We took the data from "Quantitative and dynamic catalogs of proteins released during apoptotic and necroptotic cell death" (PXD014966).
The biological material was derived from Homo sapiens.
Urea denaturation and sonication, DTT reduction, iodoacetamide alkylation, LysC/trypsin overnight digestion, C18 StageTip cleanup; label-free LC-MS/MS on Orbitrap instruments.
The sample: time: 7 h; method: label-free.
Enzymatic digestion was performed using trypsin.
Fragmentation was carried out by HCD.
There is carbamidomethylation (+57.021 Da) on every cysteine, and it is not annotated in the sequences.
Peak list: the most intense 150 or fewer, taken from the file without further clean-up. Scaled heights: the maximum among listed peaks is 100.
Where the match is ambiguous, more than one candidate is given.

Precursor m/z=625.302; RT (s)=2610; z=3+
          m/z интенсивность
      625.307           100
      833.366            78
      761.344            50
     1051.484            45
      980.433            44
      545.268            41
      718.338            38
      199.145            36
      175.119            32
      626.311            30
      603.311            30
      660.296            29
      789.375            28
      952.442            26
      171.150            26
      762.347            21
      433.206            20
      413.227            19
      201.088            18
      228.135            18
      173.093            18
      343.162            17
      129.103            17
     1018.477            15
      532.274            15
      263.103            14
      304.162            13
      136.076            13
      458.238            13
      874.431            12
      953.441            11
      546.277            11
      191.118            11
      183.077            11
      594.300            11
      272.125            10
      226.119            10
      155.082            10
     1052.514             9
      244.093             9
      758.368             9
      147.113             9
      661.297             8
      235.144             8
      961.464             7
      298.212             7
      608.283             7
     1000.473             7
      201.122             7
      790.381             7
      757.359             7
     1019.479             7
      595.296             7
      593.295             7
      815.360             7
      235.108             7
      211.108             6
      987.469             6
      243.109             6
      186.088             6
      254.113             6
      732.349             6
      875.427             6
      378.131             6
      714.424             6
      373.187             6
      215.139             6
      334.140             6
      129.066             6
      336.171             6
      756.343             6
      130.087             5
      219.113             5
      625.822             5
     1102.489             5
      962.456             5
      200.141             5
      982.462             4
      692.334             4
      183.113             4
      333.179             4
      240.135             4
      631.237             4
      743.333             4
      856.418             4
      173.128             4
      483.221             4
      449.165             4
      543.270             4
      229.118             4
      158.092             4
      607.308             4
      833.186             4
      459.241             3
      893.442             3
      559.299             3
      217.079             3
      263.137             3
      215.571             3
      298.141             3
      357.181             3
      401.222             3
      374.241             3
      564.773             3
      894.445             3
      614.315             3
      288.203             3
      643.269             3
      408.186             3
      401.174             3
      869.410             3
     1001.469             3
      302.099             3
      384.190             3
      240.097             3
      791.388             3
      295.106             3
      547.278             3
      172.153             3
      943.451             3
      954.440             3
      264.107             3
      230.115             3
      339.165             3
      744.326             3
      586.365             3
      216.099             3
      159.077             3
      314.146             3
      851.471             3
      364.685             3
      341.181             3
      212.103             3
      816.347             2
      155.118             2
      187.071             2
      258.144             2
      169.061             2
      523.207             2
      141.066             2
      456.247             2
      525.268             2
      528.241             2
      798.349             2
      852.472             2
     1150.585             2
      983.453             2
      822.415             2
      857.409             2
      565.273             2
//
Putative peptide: VQDLSAGGQGSLTDSGPER - 99%
Modifications: none | Formula: C75H124N24O32 | Explained intensity: 34% | Bond coverage: 13 of 18 | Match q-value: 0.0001 | Protein: Alpha-taxilin (TXLNA, P40222)
What each peak is: 175.119 -> y(1), 304.162 -> y(2), 458.238 -> y(4), 545.268 -> y(5), 660.296 -> y(6), 761.344 -> y(7), 874.431 -> y(8), 961.464 -> y(9), 1018.477 -> y(10), 228.135 -> b(2), 343.162 -> b(3), 456.247 -> b(4), 614.315 -> b(6), 856.418 -> b(9), 1000.473 -> b(11), 158.092 -> y(1)-NH3, 384.190 -> y(3)-NH3, 528.241 -> y(5)-NH3, 643.269 -> y(6)-NH3, 743.333 -> y(7)-H2O, 857.409 -> y(8)-NH3, 943.451 -> y(9)-H2O, 564.773 -> y(11)-H2O++, 211.108 -> b(2)-NH3, 525.268 -> b(5)-H2O, 982.462 -> b(11)-H2O, 983.453 -> b(11)-NH3, 200.141 -> a(2), 625.307 -> precursor+++, 186.088 -> int. AGG, 216.099 -> int. SAG, 240.135 -> int. GSL-H2O, 243.109 -> int. GGQ, 258.144 -> int. GSL, 314.146 -> int. AGGQ, 357.181 -> int. QDL, 459.241 -> y(4) isotope, 565.273 -> y(11)-H2O++ isotope, 661.297 -> y(6) isotope, 762.347 -> y(7) isotope, 875.427 -> y(8) isotope, 1001.469 -> b(11) isotope, 1019.479 -> y(10) isotope
Probable co-eluting peptide: EAAFDDAVEER (2+, m/z 626.28): 201.088 -> b(2), 272.125 -> b(3), 433.206 -> y(3), 532.274 -> y(4), 603.311 -> y(5), 718.338 -> y(6), 833.366 -> y(7), 980.433 -> y(8)